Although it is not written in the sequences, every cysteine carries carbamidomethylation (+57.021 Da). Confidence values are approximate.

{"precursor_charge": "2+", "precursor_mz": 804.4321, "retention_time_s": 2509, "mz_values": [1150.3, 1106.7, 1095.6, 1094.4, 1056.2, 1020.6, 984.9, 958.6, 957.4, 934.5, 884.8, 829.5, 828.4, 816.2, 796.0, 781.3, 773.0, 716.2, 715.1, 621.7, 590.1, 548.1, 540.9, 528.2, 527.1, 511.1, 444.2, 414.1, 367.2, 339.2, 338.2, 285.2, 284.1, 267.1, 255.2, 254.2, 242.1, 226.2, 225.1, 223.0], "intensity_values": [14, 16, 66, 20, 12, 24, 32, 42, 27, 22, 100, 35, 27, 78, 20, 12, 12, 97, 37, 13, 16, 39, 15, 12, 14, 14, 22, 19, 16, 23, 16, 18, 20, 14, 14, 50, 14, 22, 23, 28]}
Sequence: GPVLFHELPENLSR
Assignment confidence: probable, 90%
Theoretical neutral mass: 1606.8467 Da; Mass error: +1.8 ppm; Backbone bonds with an ion: 6 of 13; From protein: Putative 8-oxo-dGTP diphosphatase YtkD (ytkD, O35013); Protein positions: 118-131; Species: Bacillus subtilis; Observed mass: 1606.850 Da; Order not fixed by the main ion series: G1-V3, P9-R14
Interpreted peaks:
- b3, 254.2
- a4, 339.2
- b4, 367.2
- y9^2, 548.1
- y6, 715.1
- y7, 828.4
- y8, 957.4
- y9, 1094.4

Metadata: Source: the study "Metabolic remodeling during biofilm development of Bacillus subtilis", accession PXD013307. Source organism: Bacillus subtilis subsp. subtilis NCIB 3610 = ATCC 6051 = DSM 10. The protein sample was treated with trypsin for digestion. Fragmentation was done with HCD. Fragment m/z values are accurate only to about 0.5.